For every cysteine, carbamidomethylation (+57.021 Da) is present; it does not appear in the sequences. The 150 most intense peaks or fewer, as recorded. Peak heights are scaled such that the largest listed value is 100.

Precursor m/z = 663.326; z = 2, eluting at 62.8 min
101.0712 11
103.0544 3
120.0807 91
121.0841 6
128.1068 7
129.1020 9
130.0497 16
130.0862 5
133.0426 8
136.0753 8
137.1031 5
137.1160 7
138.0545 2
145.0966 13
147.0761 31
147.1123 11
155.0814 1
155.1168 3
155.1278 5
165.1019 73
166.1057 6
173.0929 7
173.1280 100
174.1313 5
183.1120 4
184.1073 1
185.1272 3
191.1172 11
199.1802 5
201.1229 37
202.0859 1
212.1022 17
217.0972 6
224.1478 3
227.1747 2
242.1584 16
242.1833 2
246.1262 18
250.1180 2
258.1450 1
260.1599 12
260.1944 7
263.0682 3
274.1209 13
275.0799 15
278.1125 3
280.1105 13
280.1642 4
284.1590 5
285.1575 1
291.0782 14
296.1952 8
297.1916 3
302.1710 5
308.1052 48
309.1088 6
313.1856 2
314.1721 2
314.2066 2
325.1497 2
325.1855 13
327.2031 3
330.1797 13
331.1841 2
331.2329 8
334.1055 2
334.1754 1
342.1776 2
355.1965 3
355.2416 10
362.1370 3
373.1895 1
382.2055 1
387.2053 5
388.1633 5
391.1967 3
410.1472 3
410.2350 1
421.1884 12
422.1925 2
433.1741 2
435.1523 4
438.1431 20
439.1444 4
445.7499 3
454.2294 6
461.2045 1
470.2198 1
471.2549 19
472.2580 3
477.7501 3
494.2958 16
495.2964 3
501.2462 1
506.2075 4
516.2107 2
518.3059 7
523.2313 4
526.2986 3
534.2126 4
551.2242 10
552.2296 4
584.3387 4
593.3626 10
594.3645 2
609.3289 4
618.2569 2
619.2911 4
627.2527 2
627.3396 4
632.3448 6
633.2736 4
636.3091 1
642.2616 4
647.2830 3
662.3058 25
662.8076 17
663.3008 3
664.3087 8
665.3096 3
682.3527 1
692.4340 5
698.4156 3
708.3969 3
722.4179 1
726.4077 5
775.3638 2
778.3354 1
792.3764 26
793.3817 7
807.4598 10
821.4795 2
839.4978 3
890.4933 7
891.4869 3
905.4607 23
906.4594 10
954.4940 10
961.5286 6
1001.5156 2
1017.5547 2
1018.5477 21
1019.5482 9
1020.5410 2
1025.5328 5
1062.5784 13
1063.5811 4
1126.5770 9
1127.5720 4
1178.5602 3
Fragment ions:
- imm F, 120.0807
- imm F M+1, 121.0841
- imm C(cam), 133.0426
- imm Y, 136.0753
- y1-H2O, 137.1160
- y1, 155.1278
- y2-H2O, 224.1478
- y2, 242.1584
- a2, 280.1105
- b2, 308.1052
- b2 M+1, 309.1088
- y3, 355.2416
- CLI internal, 387.2053
- ICN internal, 388.1633
- NYL internal, 391.1967
- b3, 421.1884
- b3 M+1, 422.1925
- CNY internal, 438.1431
- CNY internal M+1, 439.1444
- LICN internal, 501.2462
- y4, 518.3059
- ICNY internal, 551.2242
- ICNY internal M+1, 552.2296
- y5, 632.3448
- y6, 792.3764
- y6 M+1, 793.3817
- y7, 905.4607
- y7 M+1, 906.4594
- y8-NH3, 1001.5156
- y8, 1018.5477
- y8 M+1, 1019.5482
Rank 1: FCLICNYLSK[Label:13C(6)15N(2)], secure
Modified residues: a heavy SILAC label on K10
Calculated mass: 1324.6399 Da
Bonds covered: 8 of 9
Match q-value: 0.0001
Source protein: Replication factor C subunit 5 (RFC5, P40937)
Species: Homo sapiens
Neutral mass: 1324.637 Da

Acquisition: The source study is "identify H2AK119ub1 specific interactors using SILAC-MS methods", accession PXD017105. Origin (species): Homo sapiens. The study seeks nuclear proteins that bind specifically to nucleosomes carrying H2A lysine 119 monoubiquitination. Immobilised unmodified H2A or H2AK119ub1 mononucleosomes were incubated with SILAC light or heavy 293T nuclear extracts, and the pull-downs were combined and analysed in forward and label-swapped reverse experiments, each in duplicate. Sample details: strain: HEK293T; material: nuclear extract pull-down; extract: mononucleosome pull-down, in-gel digest; bait: H2AK119ub1 mononucleosome and unmodified H2A mononucleosome mixed. The protein sample was treated with trypsin for digestion. Fragmentation by HCD; spectra measured on Q Exactive.